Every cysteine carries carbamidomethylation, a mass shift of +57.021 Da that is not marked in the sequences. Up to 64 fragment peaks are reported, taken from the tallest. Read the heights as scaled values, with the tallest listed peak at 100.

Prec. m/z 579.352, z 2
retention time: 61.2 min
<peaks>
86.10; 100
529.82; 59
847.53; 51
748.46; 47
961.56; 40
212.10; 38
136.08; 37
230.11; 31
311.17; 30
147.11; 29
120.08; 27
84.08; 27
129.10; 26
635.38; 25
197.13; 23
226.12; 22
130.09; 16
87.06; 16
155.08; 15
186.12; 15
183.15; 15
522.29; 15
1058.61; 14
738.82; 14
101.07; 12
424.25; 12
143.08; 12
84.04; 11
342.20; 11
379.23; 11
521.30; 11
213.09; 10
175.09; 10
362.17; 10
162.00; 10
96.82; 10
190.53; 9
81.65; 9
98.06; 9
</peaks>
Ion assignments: 147.11 is y1; 522.29 is y4; 635.38 is y5; 748.46 is y6; 847.53 is y7; 961.56 is y8; 529.82 is y9(2+); 197.13 is b2; 311.17 is b3; 129.10 is y1-18; 130.09 is y1-17; 521.30 is y9-17(2+); 212.10 is int PN; 342.20 is int LLD; 424.25 is int PNVL; 84.08 is imm. K-17; 86.10 is imm. L/I; 87.06 is imm. N; 120.08 is imm. F
First choice: VPNVLLDFLK
Estimated probability: 0.99
Mods: none | Elemental formula: C56H92N12O14 | Intensity explained: 68% | Bonds covered: 7 of 9 | Source protein: 4Fe-4S binding domain protein (ANACAC_02174, B0MFS4) | Taxon: Anaerostipes caccae | Neutral mass: 1156.689 Da

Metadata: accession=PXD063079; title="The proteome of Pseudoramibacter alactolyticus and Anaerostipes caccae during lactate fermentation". The study's record names Anaerostipes caccae and Pseudoramibacter alactolyticus. Sample details: material: cells; time: mid-exponential phase. Proteins were proteolysed with trypsin. Instrument: Q Exactive (fragmentation by HCD).